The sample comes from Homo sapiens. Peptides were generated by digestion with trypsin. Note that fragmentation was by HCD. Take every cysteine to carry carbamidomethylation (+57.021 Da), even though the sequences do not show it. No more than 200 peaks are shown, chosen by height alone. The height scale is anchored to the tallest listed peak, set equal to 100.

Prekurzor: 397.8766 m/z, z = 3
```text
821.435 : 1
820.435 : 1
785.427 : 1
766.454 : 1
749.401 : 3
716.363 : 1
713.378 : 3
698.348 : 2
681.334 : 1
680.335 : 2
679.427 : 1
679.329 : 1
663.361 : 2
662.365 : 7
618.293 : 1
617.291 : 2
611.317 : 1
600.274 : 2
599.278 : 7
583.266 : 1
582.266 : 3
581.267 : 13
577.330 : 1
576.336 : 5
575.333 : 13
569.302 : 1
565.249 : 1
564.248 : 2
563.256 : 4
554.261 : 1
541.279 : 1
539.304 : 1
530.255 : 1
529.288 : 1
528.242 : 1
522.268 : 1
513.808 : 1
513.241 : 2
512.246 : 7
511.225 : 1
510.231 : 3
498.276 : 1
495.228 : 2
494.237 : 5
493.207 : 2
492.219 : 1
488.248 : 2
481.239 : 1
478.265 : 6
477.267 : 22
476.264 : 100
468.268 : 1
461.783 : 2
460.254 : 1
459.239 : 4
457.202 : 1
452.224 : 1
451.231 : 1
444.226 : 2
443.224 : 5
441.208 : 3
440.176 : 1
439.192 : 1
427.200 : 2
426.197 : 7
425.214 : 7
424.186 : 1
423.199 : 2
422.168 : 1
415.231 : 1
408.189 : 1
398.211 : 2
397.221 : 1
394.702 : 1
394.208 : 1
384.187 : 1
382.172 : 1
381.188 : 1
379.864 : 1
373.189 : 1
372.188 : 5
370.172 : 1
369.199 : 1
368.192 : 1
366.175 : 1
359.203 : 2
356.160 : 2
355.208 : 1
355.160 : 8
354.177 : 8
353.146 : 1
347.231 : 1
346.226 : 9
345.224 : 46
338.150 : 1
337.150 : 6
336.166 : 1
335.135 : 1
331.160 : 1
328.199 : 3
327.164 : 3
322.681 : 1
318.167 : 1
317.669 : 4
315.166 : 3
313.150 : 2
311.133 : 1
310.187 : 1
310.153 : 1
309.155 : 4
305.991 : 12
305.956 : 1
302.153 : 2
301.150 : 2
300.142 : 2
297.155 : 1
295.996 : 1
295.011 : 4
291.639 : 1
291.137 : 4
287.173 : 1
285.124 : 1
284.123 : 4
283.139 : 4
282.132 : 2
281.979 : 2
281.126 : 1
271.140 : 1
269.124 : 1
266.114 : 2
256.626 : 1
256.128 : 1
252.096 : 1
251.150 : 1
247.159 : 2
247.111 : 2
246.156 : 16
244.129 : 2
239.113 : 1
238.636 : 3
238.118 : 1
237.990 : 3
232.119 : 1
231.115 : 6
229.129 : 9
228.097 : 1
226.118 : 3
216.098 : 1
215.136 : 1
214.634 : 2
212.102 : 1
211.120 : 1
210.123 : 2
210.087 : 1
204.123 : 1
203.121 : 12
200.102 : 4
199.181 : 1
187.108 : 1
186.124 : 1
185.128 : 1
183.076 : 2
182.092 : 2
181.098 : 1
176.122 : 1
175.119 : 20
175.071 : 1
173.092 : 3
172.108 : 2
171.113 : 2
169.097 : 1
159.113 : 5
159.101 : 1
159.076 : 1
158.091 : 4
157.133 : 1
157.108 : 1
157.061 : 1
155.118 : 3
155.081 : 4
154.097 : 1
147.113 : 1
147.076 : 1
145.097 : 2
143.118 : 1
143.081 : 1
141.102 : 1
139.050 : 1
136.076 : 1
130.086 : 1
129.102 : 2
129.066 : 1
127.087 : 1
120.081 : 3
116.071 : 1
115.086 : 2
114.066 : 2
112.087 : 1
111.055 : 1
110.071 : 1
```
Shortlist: {"QATAASSVMVAR": "confident"}
Mods: none | Chemical formula: C48H86N16O17S | Mass error: +0.2 ppm | Explained intensity: 69% | From protein: tRNA-dihydrouridine(20) synthase [NAD(P)+]-like (DUS2, Q9NX74) | Residues: 232-243 | Order not fixed by the main ion series: Q1-A2
Ions assigned: y1 175.119 | y2 246.156 | y3 345.224 | y4 476.264 | y4^2 238.636 | y5 575.333 | y6 662.365 | y7 749.401 | y8 820.435 | b2 200.102 | b3 301.150 | b4 372.188 | b5 443.224 | b6 530.255 | b7 617.291 | b8 716.363 | y1-18 157.108 | y1-17 158.091 | y2-17 229.129 | y3-17 328.199 | y4-17 459.239 | y6-18^2 322.681 | y10-17^2 488.248 | b2-18 182.092 | b2-17 183.076 | b3-18 283.139 | b3-17 284.123 | b4-18 354.177 | b4-17 355.160 | b5-18 425.214 | b5-17 426.197 | b6-18 512.246 | b7-18 599.278 | b8-18 698.348 | a2 172.108 | a5 415.231 | int AA-28 115.086 | int AA 143.081 | int VA-28 143.118 | int AT-28 145.097 | int SS-28 147.076 | int AT-18 155.081 | int SS-18 157.061 | int AS 159.076 | int SV-28 159.113 | int SV-18 169.097 | int VA 171.113 | int AT 173.092 | int SS 175.071 | int SV 187.108 | int VM-28 203.121 | int ATA-18 226.118 | int VM 231.115 | int ATA 244.129 | int MVA 302.153 | int ATAA 315.166 | int TAAS 331.160 | immonium R-17 112.087 | y1 13C 176.122 | int VM-28 13C 204.123 | int VM 13C 232.119 | y2 13C 247.159 | b3-17 13C 285.124 | y3 13C 346.226 | y3 13C2 347.231 | b4-17 13C 356.160 | b4 13C 373.189 | b5-17 13C 427.200 | b5 13C 444.226 | y4 13C 477.267 | y5 13C 576.336 | b7 13C 618.293 | y8 13C 821.435